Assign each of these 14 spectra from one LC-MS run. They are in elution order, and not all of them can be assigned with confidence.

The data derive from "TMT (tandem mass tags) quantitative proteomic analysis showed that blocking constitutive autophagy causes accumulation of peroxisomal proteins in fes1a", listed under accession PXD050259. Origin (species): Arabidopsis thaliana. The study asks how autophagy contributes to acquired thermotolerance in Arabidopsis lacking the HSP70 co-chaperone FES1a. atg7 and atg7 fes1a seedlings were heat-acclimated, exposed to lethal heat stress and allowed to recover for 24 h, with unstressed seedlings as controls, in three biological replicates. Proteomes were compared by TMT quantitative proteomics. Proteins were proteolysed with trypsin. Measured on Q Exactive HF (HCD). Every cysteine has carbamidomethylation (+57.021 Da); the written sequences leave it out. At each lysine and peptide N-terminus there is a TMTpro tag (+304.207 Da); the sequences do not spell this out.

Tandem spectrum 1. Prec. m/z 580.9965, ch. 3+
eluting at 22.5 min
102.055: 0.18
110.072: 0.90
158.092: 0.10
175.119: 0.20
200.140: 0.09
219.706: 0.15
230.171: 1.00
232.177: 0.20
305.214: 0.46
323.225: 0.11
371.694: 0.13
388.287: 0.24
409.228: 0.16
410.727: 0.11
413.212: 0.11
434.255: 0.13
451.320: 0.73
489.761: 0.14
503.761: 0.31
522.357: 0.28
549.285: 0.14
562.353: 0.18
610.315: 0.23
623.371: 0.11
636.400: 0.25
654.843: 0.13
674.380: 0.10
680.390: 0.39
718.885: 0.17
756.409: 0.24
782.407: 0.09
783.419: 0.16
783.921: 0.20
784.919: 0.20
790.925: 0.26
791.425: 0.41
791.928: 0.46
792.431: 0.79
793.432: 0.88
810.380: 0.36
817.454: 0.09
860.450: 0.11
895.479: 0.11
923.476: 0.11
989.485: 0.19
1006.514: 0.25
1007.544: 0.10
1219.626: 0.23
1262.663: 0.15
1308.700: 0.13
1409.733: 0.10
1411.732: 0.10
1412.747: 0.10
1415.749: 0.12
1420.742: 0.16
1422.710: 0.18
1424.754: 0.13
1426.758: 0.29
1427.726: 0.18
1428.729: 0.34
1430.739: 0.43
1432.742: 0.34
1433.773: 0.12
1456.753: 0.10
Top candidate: TREEGEVNAK
Est. probability: 99%
Modifications: only the fixed ones | Share of listed intensity explained: 22%
Fragment matches:
102.055 Imm-E
305.214 cleaved tag
410.727 b4(2+)
451.320 y1
503.761 b6(2+)
522.357 y2
610.315 b8(2+)
636.400 y3
674.380 b3-NH3
860.450 b5-NH3
989.485 b6-NH3
1006.514 b6
1219.626 b8

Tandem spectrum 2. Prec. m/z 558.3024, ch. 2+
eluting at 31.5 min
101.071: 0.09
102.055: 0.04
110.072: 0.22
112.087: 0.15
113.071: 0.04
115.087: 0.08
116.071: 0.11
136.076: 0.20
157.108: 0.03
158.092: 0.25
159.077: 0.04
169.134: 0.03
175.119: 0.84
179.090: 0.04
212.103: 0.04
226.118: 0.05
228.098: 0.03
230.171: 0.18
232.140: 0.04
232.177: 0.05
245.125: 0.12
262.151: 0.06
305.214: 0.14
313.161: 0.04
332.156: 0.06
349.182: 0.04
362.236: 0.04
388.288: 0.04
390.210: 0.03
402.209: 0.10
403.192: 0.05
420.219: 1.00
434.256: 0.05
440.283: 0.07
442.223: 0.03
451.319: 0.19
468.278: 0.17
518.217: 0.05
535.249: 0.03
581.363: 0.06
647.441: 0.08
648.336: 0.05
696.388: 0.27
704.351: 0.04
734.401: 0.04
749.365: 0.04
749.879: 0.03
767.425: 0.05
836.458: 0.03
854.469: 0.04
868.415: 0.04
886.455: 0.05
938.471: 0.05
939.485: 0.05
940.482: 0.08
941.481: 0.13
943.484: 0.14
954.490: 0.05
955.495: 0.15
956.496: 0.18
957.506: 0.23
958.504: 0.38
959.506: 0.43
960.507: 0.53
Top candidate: YIDASSR
Est. probability: 99%
Modifications: only the fixed ones | Share of listed intensity explained: 50%
Fragment matches:
112.087 Imm-R-NH3
136.076 Imm-Y
157.108 y1-H2O
158.092 y1-NH3
159.077 internal-AS
175.119 y1
245.125 y2-NH3
262.151 y2
305.214 cleaved tag
332.156 y3-NH3
349.182 y3
402.209 y4-H2O
403.192 y4-NH3
420.219 y4
440.283 a1
468.278 b1
518.217 y5-NH3
535.249 y5
581.363 b2
648.336 y6
696.388 b3
767.425 b4
836.458 b5-H2O
854.469 b5
941.481 b6

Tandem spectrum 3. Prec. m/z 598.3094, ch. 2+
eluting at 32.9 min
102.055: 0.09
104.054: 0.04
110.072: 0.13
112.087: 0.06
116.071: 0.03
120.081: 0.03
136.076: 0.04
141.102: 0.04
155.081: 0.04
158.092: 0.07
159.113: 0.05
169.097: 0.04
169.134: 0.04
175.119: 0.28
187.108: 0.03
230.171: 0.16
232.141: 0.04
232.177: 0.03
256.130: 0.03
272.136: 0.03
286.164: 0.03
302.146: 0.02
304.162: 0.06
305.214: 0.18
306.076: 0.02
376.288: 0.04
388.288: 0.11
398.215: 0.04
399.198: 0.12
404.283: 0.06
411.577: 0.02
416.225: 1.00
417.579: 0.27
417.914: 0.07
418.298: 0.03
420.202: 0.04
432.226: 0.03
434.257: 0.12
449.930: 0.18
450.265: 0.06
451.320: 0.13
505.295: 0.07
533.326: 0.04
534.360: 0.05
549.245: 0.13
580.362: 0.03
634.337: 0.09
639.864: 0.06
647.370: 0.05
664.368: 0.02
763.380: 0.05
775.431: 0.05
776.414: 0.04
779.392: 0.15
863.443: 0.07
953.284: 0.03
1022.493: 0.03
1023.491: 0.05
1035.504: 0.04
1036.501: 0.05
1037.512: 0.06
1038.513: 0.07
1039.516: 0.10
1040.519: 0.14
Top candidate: LNDEMNR
Est. probability: 75%
Alternative assignments: VEMDPGSR isolated at M+1, probability 10%
The evidence is split between these peptides.
Fragment matches (top candidate):
102.055 Imm-E
104.054 Imm-M
112.087 Imm-R-NH3
158.092 y1-NH3
175.119 y1
272.136 y2-NH3
305.214 cleaved tag
418.298 b1
420.202 y3
549.245 y4
647.370 b3
776.414 b4

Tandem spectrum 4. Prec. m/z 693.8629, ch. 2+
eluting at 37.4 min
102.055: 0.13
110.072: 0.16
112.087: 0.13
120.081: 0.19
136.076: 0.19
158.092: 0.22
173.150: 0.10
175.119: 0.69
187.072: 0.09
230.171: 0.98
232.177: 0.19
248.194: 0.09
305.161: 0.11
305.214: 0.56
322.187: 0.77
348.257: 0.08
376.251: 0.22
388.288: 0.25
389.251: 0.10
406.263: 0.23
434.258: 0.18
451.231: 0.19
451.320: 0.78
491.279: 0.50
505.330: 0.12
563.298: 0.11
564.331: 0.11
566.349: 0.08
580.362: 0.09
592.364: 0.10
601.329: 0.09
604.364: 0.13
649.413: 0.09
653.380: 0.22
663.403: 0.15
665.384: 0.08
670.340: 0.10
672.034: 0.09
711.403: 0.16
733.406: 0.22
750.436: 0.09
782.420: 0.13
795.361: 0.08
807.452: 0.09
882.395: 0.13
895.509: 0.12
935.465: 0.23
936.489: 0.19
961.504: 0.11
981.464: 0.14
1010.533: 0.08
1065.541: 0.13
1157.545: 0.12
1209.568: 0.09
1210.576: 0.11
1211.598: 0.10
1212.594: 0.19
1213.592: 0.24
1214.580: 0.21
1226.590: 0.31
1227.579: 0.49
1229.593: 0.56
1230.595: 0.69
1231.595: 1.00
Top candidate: TVSASGEEFR
Est. probability: 99%
Modifications: only the fixed ones | Share of listed intensity explained: 33%
Fragment matches:
102.055 Imm-E
112.087 Imm-R-NH3
120.081 Imm-F
158.092 y1-NH3
175.119 y1
305.161 y2-NH3
305.214 cleaved tag
322.187 y2
406.263 b1
451.231 y3
505.330 b2
592.364 b3
663.403 b4
750.436 b5
795.361 y7
807.452 b6
882.395 y8
936.489 b7
981.464 y9
1065.541 b8
1212.594 b9
1213.592 b9 isotope

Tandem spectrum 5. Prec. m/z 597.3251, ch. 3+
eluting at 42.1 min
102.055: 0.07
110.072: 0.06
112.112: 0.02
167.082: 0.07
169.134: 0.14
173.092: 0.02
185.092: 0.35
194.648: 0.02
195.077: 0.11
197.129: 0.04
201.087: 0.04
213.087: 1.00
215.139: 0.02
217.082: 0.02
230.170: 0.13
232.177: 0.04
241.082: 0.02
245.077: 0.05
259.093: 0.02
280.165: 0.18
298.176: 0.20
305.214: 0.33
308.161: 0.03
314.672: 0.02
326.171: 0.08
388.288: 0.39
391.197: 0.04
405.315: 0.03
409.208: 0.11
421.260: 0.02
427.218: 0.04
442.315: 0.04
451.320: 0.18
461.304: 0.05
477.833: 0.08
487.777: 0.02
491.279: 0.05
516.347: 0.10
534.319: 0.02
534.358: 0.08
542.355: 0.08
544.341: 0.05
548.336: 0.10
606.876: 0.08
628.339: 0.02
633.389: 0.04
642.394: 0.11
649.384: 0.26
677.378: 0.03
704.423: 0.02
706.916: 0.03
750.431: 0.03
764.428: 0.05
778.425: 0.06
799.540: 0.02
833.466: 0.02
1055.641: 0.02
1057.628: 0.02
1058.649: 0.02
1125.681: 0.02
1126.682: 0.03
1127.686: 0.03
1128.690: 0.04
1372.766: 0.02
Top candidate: AASVAEEETM(ox)K
Est. probability: 90%
Modifications: oxidation on M10 | Share of listed intensity explained: 14%
Fragment matches:
102.055 Imm-E
305.214 cleaved tag
451.320 y1
534.319 b3
534.358 y2-CH4SO
633.389 b4
704.423 b5
833.466 b6

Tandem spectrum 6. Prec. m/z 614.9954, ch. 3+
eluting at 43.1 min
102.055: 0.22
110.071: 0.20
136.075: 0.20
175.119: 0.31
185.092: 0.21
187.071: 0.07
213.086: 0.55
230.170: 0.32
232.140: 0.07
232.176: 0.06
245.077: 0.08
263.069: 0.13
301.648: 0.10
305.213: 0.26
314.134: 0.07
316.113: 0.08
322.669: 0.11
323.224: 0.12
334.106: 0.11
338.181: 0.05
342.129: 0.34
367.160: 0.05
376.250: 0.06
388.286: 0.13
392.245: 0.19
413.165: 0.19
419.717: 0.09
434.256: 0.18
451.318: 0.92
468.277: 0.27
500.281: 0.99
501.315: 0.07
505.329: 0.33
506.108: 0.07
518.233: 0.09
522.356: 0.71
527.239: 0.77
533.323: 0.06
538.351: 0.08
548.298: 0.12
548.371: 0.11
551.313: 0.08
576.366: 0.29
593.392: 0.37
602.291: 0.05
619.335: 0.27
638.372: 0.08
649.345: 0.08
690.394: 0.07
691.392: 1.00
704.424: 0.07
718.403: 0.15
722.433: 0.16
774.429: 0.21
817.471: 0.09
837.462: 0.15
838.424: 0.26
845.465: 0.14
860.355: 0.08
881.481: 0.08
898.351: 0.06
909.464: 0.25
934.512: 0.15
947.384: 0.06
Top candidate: SLADM(ox)APDEAAK
Est. probability: 99%
Modifications: oxidation on M5 | Share of listed intensity explained: 49%
Fragment matches:
102.055 Imm-E
305.213 cleaved tag
316.113 internal-DEA
334.106 internal-ADM(ox)
342.129 internal-PDE
392.245 b1
413.165 internal-APDE
451.318 y1
505.329 b2
522.356 y2
548.371 a3
576.366 b3
593.392 y3
691.392 b4
704.424 y4-H2O
722.433 y4
774.429 b5-CH4SO
837.462 y5
838.424 b5
845.465 b6-CH4SO
909.464 b6
934.512 y6

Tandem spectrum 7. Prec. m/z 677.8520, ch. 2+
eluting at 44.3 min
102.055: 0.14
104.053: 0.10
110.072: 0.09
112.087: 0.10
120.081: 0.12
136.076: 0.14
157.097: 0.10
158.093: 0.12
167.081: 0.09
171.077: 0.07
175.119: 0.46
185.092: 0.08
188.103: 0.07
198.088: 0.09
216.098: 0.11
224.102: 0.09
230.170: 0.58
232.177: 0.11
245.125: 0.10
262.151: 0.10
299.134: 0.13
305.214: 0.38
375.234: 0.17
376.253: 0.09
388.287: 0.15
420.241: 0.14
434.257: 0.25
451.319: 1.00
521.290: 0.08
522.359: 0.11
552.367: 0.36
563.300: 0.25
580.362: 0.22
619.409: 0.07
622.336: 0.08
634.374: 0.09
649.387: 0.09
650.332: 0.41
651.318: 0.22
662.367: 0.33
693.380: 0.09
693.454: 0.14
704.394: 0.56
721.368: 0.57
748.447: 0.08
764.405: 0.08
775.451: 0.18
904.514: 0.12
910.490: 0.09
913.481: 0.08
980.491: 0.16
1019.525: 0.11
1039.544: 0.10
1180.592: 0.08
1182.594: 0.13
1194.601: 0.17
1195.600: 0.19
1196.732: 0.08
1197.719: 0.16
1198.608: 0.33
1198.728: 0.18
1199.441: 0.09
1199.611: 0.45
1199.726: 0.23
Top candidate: ACDLSEISR
Est. probability: 99%
Modifications: only the fixed ones | Share of listed intensity explained: 22%
Fragment matches:
102.055 Imm-E
112.087 Imm-R-NH3
158.093 y1-NH3
175.119 y1
245.125 y2-NH3
262.151 y2
305.214 cleaved tag
375.234 y3
376.253 b1
651.318 b3
704.394 y6
764.405 b4
1180.592 b8

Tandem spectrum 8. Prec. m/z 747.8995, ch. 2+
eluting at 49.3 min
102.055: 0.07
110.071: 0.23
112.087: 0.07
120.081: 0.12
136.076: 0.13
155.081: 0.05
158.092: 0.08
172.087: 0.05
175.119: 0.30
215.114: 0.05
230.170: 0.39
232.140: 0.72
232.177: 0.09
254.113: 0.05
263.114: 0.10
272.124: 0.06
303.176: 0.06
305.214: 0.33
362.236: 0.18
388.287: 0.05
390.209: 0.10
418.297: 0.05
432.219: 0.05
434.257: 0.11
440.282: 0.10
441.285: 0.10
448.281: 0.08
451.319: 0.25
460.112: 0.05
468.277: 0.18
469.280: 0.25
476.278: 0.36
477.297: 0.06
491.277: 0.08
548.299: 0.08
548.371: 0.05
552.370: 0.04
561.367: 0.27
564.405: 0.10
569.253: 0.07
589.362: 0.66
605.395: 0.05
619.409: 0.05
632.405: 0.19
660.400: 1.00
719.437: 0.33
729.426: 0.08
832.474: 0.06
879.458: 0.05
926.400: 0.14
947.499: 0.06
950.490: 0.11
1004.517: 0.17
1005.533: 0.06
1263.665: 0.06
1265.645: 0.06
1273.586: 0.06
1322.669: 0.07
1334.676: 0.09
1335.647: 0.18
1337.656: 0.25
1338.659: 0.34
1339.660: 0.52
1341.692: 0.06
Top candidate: GEGPYAAVVDGR
Est. probability: 99%
Modifications: only the fixed ones | Share of listed intensity explained: 25%
Fragment matches:
102.055 Imm-E
112.087 Imm-R-NH3
136.076 Imm-Y
158.092 y1-NH3
175.119 y1
215.114 y2-NH3
232.140 y2
272.124 internal-VDG
305.214 cleaved tag
362.236 b1
491.277 b2
548.299 b3
879.458 b6
947.499 y9
950.490 b7
1004.517 y10
1263.665 b10

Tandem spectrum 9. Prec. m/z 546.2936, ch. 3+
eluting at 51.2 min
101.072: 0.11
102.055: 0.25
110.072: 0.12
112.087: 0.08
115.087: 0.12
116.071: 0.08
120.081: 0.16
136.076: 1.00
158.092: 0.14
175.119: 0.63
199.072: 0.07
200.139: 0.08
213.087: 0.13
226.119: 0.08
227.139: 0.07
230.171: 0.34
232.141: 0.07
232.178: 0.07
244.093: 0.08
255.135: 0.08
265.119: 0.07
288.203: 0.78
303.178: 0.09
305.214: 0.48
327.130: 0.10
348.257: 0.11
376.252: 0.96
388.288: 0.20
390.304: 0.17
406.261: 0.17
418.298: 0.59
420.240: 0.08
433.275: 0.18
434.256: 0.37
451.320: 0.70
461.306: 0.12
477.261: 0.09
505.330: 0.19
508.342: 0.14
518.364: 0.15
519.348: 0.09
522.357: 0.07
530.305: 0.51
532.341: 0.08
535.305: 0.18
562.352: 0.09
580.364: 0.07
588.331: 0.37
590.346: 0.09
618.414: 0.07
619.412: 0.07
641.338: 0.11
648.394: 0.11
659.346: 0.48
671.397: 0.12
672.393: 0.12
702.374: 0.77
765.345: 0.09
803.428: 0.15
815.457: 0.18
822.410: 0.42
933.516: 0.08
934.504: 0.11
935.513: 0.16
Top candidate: APDNLYEGGLQR
Est. probability: 99%
Modifications: only the fixed ones | Share of listed intensity explained: 50%
Fragment matches:
101.072 Imm-Q
102.055 Imm-E
112.087 Imm-R-NH3
136.076 Imm-Y
158.092 y1-NH3
175.119 y1
213.087 internal-PD
244.093 internal-EGG
303.178 y2
305.214 cleaved tag
327.130 internal-PDN
348.257 a1
376.252 b1
530.305 y5
588.331 b3
641.338 y6-H2O
659.346 y6
702.374 b4
815.457 b5
822.410 y7

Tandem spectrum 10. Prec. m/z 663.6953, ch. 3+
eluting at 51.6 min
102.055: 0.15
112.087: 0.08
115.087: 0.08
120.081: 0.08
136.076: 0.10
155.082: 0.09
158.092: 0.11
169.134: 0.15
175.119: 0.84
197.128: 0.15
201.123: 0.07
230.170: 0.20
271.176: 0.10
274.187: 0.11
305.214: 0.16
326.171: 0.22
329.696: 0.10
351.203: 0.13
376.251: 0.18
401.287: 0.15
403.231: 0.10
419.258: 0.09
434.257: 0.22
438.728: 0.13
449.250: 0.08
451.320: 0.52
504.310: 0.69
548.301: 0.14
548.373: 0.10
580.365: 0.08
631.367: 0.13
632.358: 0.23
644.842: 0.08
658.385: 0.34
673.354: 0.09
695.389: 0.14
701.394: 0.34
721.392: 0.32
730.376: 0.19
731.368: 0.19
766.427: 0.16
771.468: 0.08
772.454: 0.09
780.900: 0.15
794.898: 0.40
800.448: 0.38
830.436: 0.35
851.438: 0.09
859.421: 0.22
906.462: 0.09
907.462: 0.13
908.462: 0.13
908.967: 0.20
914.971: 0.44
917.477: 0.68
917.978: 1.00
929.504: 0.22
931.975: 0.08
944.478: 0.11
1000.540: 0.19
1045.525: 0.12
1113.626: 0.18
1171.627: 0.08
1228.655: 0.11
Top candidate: NEGRDLAVEGNEIIR
Est. probability: 99%
Modifications: only the fixed ones | Share of listed intensity explained: 37%
Fragment matches:
102.055 Imm-E
112.087 Imm-R-NH3
158.092 y1-NH3
175.119 y1
271.176 y2-NH3
305.214 cleaved tag
351.203 y6(2+)
401.287 y3
419.258 b1
438.728 b5(2+)
548.301 b2
644.842 b9(2+)
673.354 b10(2+)
701.394 y6
721.392 y13(2+)
730.376 b11(2+)
794.898 b12(2+)
830.436 y7
851.438 b13(2+)
859.421 b5-NH3
929.504 y8
1000.540 y9
1113.626 y10
1228.655 y11

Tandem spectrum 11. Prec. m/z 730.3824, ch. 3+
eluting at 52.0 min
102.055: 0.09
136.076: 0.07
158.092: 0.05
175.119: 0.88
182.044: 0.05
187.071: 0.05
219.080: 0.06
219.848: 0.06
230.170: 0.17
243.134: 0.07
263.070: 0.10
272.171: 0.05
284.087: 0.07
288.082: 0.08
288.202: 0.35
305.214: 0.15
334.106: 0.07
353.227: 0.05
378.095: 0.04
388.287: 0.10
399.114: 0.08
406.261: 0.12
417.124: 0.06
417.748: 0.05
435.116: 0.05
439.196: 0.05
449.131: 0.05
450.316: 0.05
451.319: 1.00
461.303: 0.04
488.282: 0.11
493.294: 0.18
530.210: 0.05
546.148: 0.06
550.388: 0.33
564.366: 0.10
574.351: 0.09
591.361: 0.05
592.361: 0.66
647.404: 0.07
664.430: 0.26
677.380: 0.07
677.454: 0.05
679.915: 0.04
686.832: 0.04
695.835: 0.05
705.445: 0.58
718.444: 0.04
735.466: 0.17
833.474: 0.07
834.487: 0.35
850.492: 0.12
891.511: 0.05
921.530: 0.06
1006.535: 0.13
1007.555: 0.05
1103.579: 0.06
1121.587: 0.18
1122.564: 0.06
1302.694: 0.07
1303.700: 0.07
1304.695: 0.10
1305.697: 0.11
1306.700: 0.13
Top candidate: TSVLEGDDM(ox)ADANVK
Est. probability: 99%
Modifications: oxidation on M9 | Share of listed intensity explained: 60%
Fragment matches:
102.055 Imm-E
187.071 internal-EG
219.080 internal-M(ox)A
243.134 internal-LE
263.070 internal-DM(ox)
288.082 internal-GDD
305.214 cleaved tag
334.106 internal-DM(ox)A
378.095 internal-DDM(ox)
406.261 b1
417.124 internal-EGDD
435.116 internal-GDDM(ox)
449.131 internal-DDM(ox)A
451.319 y1
493.294 b2
550.388 y2
564.366 a3
574.351 b3-H2O
592.361 b3
647.404 y3-NH3
664.430 y3
677.454 a4
705.445 b4
718.444 y4-NH3
735.466 y4
833.474 y5-NH3
834.487 b5
850.492 y5
891.511 b6
921.530 y6
1006.535 b7

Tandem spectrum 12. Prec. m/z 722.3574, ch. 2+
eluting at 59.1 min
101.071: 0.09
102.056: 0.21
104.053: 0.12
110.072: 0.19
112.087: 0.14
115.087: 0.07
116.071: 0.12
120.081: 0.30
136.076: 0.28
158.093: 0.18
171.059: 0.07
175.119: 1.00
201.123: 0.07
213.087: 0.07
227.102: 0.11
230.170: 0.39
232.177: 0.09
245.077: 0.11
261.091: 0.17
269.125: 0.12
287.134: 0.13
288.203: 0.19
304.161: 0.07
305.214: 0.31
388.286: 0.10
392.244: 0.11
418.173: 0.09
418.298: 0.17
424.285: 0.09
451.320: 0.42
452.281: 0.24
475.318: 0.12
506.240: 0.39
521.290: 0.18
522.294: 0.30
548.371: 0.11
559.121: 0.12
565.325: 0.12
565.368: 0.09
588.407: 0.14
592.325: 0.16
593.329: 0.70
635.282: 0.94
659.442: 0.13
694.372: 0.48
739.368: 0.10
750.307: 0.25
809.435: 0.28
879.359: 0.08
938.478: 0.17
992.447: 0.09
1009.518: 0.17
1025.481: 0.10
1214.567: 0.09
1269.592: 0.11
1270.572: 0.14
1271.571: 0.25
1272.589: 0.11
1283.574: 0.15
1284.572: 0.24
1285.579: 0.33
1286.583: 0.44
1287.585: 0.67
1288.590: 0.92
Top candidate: FIEDEAMER
Est. probability: 99%
Modifications: only the fixed ones | Share of listed intensity explained: 38%
Fragment matches:
102.056 Imm-E
104.053 Imm-M
112.087 Imm-R-NH3
120.081 Imm-F
158.093 y1-NH3
175.119 y1
287.134 y2-NH3
304.161 y2
305.214 cleaved tag
418.173 y3-NH3
424.285 a1
452.281 b1
506.240 y4
565.368 b2
635.282 y5
750.307 y6
809.435 b4
879.359 y7
938.478 b5
992.447 y8
1009.518 b6
1269.592 b8

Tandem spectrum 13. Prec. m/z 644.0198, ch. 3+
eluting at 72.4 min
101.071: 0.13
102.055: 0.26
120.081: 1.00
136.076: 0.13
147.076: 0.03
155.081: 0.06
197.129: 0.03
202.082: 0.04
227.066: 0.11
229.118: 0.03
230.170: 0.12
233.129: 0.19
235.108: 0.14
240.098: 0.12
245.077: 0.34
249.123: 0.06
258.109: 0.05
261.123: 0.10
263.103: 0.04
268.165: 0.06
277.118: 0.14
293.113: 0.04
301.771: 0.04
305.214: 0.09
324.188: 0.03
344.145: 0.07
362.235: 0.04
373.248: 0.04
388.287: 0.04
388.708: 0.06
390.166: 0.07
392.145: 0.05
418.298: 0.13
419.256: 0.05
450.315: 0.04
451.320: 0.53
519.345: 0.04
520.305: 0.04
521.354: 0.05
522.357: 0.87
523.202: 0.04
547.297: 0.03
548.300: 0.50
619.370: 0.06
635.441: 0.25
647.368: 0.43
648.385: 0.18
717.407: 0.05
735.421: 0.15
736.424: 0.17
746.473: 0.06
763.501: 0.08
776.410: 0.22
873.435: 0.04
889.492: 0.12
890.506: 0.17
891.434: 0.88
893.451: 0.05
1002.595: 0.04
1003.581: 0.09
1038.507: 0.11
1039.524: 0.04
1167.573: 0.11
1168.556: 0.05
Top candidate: GGEVEDFEQLAK
Est. probability: 99%
Modifications: only the fixed ones | Share of listed intensity explained: 71%
Fragment matches:
101.071 Imm-Q
102.055 Imm-E
120.081 Imm-F
227.066 internal-ED-H2O
229.118 internal-EV
235.108 internal-DF-CO
240.098 internal-EQ-H2O
245.077 internal-ED
249.123 internal-FE-CO
258.109 internal-EQ
263.103 internal-DF
277.118 internal-FE
305.214 cleaved tag
344.145 internal-VED
362.235 b1
392.145 internal-EDF
419.256 b2
451.320 y1
520.305 y6(2+)
522.357 y2
548.300 b3
619.370 a4
635.441 y3
647.368 b4
746.473 y4-NH3
763.501 y4
776.410 b5
891.434 b6
1038.507 b7

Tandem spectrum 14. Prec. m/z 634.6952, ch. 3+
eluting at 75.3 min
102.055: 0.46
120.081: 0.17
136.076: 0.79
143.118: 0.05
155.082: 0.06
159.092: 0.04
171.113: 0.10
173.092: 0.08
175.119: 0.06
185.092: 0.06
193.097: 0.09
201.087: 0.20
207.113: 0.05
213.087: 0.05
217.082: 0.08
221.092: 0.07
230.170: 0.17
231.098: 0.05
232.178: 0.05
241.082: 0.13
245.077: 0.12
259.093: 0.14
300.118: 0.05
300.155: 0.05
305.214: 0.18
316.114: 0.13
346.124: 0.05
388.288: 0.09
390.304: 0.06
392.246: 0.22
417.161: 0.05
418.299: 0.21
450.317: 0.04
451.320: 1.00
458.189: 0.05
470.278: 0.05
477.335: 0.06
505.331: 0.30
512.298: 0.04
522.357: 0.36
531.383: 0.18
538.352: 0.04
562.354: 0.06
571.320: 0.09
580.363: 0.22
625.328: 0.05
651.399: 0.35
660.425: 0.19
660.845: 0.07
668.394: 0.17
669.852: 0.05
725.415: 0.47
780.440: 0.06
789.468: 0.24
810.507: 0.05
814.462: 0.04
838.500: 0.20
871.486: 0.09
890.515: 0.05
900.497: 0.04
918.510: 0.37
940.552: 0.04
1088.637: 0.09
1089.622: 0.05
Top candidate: IIEEEIGYAEK
Est. probability: 99%
Modifications: only the fixed ones | Share of listed intensity explained: 59%
Fragment matches:
102.055 Imm-E
136.076 Imm-Y
143.118 internal-IG-CO
171.113 internal-IG
173.092 internal-AE-CO
193.097 internal-GY-CO
201.087 internal-AE
221.092 internal-GY
231.098 internal-EE-CO
241.082 internal-EE-H2O
259.093 internal-EE
300.155 internal-EIG
305.214 cleaved tag
390.304 a1
418.299 b1
451.320 y1
531.383 b2
562.354 y2-H2O
580.363 y2
651.399 y3
660.425 b3
789.468 b4
814.462 y4
871.486 y5
890.515 a5
900.497 b5-H2O
918.510 b5
Another precursor seems to contribute: SIYGLTTDEAVVAEEEAK (4+, m/z 634.09): b2 505.331, y2 522.357, b3 668.394, b4 725.415, y4 780.440, b5 838.500